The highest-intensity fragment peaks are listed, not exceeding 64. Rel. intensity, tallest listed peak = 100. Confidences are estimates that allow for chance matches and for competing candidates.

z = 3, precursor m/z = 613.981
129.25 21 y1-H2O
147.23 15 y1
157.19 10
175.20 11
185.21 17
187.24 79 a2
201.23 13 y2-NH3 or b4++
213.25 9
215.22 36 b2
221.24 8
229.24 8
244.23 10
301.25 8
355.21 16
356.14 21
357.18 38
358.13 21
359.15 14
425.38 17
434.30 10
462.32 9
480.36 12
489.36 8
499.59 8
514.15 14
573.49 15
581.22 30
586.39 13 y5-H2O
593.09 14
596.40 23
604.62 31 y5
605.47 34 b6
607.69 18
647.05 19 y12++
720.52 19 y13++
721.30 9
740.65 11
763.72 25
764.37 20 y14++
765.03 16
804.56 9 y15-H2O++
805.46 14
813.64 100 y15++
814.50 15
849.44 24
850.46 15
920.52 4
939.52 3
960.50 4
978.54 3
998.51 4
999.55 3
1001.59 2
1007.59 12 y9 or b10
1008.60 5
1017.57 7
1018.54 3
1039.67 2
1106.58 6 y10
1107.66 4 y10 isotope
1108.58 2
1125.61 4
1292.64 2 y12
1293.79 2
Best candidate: TIVSFGEVSSTQKEEAK
How sure: near certain
Elemental formula: C79H130N20O30
Share of listed intensity explained: 44%
Bond coverage: 8 of 16
Observed mass: 1838.921 Da

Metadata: The sample derives from Arabidopsis thaliana. Sample details: material: seedlings; time: 10 days old. Protease for the digest: trypsin. Measured on Orbitrap Fusion. The fragment scans are low resolution (about ±0.5 m/z).